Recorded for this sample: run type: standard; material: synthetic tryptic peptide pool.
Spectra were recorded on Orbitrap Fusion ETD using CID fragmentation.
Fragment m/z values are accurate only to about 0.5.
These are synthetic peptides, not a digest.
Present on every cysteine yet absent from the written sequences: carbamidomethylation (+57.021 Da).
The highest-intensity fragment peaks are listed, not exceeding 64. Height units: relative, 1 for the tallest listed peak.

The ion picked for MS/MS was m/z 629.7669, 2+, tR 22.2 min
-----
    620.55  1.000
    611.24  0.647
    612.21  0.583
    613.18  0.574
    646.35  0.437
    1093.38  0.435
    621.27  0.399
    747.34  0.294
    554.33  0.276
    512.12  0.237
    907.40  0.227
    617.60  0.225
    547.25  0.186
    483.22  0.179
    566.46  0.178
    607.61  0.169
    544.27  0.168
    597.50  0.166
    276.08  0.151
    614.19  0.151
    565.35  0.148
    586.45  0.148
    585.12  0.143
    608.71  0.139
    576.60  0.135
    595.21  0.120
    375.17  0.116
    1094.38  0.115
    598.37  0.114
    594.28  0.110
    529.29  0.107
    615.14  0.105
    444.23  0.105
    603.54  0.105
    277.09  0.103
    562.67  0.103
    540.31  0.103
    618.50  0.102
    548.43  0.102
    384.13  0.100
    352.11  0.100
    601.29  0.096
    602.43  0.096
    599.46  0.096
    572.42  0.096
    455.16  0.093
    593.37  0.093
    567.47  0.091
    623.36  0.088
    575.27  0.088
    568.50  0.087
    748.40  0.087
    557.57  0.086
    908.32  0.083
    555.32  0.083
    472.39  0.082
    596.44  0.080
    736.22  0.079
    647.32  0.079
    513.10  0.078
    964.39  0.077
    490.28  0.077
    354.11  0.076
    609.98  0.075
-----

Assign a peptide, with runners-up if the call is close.
RFGADVTCGEM(+15.99), probable

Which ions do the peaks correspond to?
y3 352.11 | y4 512.12 | y5 613.18 | b5 547.25 | b6 646.35 | b7 747.34 | b8 907.40 | b9 964.39 | b10 1093.38 | y5-H2O 595.21 | b5-H2O 529.29 | a2 276.08 | precursor-H2O²⁺ 620.55 | y4 iso1 513.10 | y5 iso1 614.19 | b6 iso1 647.32 | b7 iso1 748.40 | b8 iso1 908.32 | b10 iso1 1094.38